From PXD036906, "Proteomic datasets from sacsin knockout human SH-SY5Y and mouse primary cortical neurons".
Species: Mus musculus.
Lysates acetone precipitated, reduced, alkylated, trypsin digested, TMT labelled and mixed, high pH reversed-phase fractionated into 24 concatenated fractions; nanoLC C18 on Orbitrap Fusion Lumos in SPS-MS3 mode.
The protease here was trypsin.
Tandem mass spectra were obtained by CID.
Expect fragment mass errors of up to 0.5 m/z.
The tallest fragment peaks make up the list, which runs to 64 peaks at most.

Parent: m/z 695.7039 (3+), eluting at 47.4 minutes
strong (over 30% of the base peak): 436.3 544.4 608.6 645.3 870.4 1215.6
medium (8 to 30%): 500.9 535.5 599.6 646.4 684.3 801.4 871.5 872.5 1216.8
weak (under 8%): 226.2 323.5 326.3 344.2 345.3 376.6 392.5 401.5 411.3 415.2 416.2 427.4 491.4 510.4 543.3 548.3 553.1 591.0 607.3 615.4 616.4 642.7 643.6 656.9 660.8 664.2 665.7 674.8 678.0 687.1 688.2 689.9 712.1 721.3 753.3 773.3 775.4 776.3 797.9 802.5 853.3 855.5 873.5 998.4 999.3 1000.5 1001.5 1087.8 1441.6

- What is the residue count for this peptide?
  16 amino acid residues.

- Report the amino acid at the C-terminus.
  Lysine (K).

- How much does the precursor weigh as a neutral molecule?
  Taking the proton mass 1.00728 off the m/z and then multiplying by 3 gives 2084.090 Da.

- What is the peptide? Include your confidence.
  [TMT6plex]-GEQGSLAQSQPQPGDK[TMT6plex] (prob. 99%)

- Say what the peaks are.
  y6 870.4, y4 645.3, b10++ 608.6, b10 1215.6, b9++ 544.4, y6 iso1 871.5, b10-H2O++ 599.6, b8++ 500.9, b9-H2O++ 535.5, y4 iso1 646.4, b6 801.4, b8 1000.5, b11++ 656.9, b6 iso1 802.5, y8++ 543.3, b8 iso1 1001.5, y2 491.4, y9++ 607.3, y5 773.3, y3 548.3

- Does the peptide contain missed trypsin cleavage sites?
  No missed sites.